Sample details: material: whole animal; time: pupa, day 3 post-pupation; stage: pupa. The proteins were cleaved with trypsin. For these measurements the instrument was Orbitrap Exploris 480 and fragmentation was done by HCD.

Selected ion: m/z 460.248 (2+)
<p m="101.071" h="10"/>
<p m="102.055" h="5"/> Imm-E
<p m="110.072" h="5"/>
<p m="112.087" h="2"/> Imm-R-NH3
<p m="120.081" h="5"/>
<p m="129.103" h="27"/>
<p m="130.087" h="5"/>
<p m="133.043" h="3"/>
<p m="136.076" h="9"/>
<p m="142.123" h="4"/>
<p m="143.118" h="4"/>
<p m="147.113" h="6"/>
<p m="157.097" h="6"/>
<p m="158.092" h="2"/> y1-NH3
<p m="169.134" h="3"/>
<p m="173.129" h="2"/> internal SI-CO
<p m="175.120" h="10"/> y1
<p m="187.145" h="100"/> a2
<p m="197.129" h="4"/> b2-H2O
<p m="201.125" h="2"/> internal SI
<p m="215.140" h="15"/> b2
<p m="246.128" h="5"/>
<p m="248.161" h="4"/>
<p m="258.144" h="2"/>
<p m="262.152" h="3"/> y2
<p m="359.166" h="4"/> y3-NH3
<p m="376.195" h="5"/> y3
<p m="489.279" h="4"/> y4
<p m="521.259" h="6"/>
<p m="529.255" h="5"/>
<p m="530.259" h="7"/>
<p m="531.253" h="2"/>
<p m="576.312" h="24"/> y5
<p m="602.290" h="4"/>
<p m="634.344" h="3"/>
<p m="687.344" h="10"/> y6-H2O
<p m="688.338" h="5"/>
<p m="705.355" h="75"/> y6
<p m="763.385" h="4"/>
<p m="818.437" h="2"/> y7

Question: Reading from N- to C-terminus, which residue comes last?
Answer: The residue is arginine (R).

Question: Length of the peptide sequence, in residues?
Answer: Length: 8 residues.

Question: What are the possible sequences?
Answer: TIESINSR
ID confidence: 99%